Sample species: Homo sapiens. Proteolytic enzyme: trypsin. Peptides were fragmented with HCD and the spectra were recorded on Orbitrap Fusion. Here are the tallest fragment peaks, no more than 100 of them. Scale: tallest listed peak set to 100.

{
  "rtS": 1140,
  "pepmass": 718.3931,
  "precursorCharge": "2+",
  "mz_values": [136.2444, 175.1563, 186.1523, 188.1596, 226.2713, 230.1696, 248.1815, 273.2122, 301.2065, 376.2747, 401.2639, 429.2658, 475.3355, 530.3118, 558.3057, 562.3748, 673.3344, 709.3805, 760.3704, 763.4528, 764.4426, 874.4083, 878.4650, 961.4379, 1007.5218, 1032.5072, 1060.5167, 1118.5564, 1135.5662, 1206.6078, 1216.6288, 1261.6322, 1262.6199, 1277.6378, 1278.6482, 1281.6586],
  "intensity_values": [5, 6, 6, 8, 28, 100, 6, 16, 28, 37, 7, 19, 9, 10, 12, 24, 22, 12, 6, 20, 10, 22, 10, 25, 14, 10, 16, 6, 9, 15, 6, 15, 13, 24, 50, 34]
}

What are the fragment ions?
376.2747 [y1]; 475.3355 [y2]; 562.3748 [y3]; 763.4528 [y5]; 878.4650 [y6]; 1007.5218 [y7]; 1135.5662 [y8]; 301.2065 [b1]; 429.2658 [b2]; 558.3057 [b3]; 673.3344 [b4]; 760.3704 [b5]; 874.4083 [b6]; 961.4379 [b7]; 1060.5167 [b8]; 1118.5564 [y8-NH3]; 273.2122 [a1]; 401.2639 [a2]; 530.3118 [a3]; 1032.5072 [a8]; 709.3805 [precursor-H2O(2+)]; 230.1696 [intact tag]

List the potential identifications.
(tmt)-AQEN(deam)SNSVK(tmt) - 99%

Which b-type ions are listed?
b1, b2, b3, b4, b5, b6, b7 and b8.

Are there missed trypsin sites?
Zero.

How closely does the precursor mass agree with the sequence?
Compared with the calculated m/z (718.3933), the error amounts to -0.3 ppm.

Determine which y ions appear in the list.
y1, y2, y3, y5, y6, y7 and y8.